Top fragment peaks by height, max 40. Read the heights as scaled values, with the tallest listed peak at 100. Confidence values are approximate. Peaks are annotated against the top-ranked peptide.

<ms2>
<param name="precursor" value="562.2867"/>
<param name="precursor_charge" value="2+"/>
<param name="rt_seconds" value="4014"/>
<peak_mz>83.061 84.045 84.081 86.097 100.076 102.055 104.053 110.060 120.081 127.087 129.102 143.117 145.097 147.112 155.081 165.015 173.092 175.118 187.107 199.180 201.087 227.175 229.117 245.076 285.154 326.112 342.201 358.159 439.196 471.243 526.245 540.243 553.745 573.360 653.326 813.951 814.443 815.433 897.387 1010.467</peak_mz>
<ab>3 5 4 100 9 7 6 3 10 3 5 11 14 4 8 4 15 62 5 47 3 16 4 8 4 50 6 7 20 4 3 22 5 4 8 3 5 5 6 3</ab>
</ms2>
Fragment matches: 175.118 y1 +R | 326.112 y2 +C(+47.98) | 439.196 y3 +L | 540.243 y4 +T | 653.326 y5 +L | 897.387 y7 +DE | 227.175 b2 +IL | 342.201 b3 +D | 471.243 b4 +E | 199.180 a2 | 229.117 int LD | 245.076 int DE | 358.159 int LDE | 84.045 immonium E-H2O | 86.097 immonium L/I | 102.055 immonium E
What it could be:
- ILDELTLC(+47.98)R (high, 90%)
Formula: C46H82N12O18S
Precursor error: -0.2 ppm
Explained intensity: 73%
Cleavages seen: 7 of 8
Observed mass: 1122.559 Da
Order not shown by the fragments: none

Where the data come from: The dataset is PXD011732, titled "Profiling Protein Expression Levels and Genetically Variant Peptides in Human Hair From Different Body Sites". organism=Homo sapiens. Digestion of the proteins employed trypsin. The spectra come from Q Exactive, and fragmentation was by HCD.